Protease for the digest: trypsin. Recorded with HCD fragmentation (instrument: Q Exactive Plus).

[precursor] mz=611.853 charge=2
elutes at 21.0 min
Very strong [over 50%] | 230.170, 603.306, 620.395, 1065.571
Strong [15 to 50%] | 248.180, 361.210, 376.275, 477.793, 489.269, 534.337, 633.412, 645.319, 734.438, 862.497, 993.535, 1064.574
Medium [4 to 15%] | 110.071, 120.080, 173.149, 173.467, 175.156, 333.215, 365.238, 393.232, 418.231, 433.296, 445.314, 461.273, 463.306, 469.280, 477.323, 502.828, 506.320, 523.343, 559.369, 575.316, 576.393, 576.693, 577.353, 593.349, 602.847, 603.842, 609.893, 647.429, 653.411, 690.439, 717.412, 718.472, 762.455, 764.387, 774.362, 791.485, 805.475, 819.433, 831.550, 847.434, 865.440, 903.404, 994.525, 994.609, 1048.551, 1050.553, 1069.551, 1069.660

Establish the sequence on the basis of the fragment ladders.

The precursor has m/z 611.853 and charge 2+, which gives a neutral mass of 1221.691 Da.

y series | from C-terminus | start H2O + H+ (19.018):
y1 376.275: +357.257 = K(+229.16)
y2 523.343: +147.068 = F
y3 620.395: +97.052 = P
y4 734.438: +114.043 = N
y5 805.475: +71.037 = A
y6 862.497: +57.022 = G
Whole peptide (MH+) minus the last y ion: 360.20 = M with the terminal +229.16

b series | from N-terminus | start H+ (1.007):
b1 361.210: +360.203 = M with the terminal +229.16
b2 418.231: +57.021 = G
b3 489.269: +71.038 = A
b4 603.306: +114.037 = N
b6 847.434: +244.128 = a gap that may be F + P, or L/I + M (this step gives no order)
The gap from the last b ion to the whole peptide (MH+, less water) is 357.25, which corresponds to K(+229.16)

Calculated mass 1221.695 Da; matched peptide (+229.16)-MGANPFK(+229.16).

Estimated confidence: very strong
Marked peaks: Imm-F (120.080), tag ion (230.170), a1 (333.215), b1 (361.210), y1 (376.275), b2 (418.231), a3 (461.273), b3 (489.269), y2-NH3 (506.320), y2 (523.343), a4 (575.316), p-H2O 2+ (602.847), b4 (603.306), y3 (620.395), y4-NH3 (717.412), y4 (734.438), y5 (805.475), a6 (819.433), b6 (847.434), y6 (862.497)